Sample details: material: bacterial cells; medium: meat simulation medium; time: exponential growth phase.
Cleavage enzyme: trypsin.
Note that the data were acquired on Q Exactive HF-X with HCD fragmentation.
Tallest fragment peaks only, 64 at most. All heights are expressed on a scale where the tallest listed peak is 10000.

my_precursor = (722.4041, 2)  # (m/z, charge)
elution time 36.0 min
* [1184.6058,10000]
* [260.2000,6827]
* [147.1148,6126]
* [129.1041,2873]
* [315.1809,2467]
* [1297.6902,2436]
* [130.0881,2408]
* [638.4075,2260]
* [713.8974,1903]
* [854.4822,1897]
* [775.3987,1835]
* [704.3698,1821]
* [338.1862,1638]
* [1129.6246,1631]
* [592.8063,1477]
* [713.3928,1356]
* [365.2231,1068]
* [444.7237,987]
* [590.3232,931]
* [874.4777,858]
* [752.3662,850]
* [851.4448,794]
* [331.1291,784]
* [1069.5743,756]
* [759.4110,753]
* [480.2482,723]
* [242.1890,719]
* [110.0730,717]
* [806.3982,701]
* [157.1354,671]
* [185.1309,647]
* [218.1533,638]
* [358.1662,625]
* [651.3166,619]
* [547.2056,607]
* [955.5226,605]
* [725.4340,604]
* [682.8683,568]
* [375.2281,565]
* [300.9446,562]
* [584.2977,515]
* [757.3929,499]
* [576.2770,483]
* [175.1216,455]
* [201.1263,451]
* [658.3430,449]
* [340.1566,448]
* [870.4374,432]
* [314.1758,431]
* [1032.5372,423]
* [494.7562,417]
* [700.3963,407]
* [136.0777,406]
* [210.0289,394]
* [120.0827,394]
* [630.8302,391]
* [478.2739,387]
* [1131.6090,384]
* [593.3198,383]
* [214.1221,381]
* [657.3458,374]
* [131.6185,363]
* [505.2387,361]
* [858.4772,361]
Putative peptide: GTRPLISETNDIK
Match confidence: 0.99
Not ruled out: none
Formula: C61H106N18O22 | Theoretical neutral mass: 1442.7729 Da | Precursor error: +14.4 ppm | Protein match: Endonuclease MutS2 (mutS2, A0A7Z8CYL2) | Neutral mass: 1442.794 Da
Fragment assignments: 147.1148 [y(1)+ +K]; 260.2000 [y(2)+ +I]; 375.2281 [y(3)+ +D]; 590.3232 [y(5)+ +TN]; 806.3982 [y(7)+ +SE]; 1129.6246 [y(10)+ +PLI]; 315.1809 [b(3)+ +GTR]; 638.4075 [b(6)+ +PLI]; 725.4340 [b(7)+ +S]; 854.4822 [b(8)+ +E]; 478.2739 [b(9)++ +T]; 1069.5743 [b(10)+ +N]; 1184.6058 [b(11)+ +D]; 592.8063 [b(11)++]; 1297.6902 [b(12)+ +I]; 129.1041 [y(1)-H2O+]; 130.0881 [y(1)-NH3+]; 242.1890 [y(2)-H2O+]; 584.2977 [b(11)-NH3++]; 713.3928 [p-H2O++]; 201.1263 [internal-IS]; 331.1291 [internal-TND]; 713.8974 [p-H2O++ 13C]